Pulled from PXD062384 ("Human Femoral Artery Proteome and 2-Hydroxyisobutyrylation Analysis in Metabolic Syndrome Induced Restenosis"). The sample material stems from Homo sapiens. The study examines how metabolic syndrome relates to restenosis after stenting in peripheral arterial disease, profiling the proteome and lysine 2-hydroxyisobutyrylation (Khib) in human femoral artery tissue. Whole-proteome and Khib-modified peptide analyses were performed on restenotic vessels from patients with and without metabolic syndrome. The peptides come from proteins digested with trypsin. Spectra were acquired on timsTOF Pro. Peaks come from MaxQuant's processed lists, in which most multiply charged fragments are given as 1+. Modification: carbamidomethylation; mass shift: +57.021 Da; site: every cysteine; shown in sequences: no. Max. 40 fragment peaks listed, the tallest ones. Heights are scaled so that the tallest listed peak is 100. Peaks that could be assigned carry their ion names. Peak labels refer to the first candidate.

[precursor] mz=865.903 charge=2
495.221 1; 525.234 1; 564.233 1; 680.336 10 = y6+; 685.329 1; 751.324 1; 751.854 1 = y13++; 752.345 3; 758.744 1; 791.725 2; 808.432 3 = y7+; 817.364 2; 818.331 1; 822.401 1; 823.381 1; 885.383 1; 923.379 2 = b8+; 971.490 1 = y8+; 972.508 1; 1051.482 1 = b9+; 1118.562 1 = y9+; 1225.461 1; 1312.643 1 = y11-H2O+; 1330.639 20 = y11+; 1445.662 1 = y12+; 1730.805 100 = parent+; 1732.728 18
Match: VEGDPDFYKPGTSYR
Confidence: firm
Other contenders: n/a
Calculated mass: 1729.7948 Da; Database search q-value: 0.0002; Protein: Spondin-1 (SPON1, Q9HCB6); Residues: 65-79; Taxon: Homo sapiens; Measured neutral mass: 1729.791 Da; Stretches of unproven order: V1-E2, P5-D6, P10-R15